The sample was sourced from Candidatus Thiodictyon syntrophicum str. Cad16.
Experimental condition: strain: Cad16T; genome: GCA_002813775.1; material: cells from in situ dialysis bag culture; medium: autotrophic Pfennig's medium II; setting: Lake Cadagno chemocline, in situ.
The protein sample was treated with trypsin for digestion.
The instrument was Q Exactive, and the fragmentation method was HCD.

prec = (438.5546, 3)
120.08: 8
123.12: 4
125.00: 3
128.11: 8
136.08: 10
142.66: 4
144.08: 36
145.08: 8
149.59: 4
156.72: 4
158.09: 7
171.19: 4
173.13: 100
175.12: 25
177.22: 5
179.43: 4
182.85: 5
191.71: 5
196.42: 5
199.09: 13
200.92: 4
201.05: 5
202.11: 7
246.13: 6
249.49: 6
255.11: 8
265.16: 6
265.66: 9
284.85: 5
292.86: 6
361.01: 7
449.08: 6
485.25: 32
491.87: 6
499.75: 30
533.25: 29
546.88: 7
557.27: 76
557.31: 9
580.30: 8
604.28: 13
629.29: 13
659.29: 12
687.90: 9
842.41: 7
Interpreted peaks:
175.12: y1 +R
485.25: y3 +FY
842.41: y6 +LED
499.75: y7^2 +R
557.27: y8^2 +D
158.09: y1-17
173.13: a2
120.08: F immonium
136.08: Y immonium
Possible identities:
1) SIDRLEDFYR [secure, 99%]
Modifications: none | Chemical formula: C58H88N16O19 | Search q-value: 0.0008 | Protein match: Heterodisulfide reductase subunit A (THSYN_16440, A0A2K8UA17) | Organism: Candidatus Thiodictyon | Observed mass: 1312.642 Da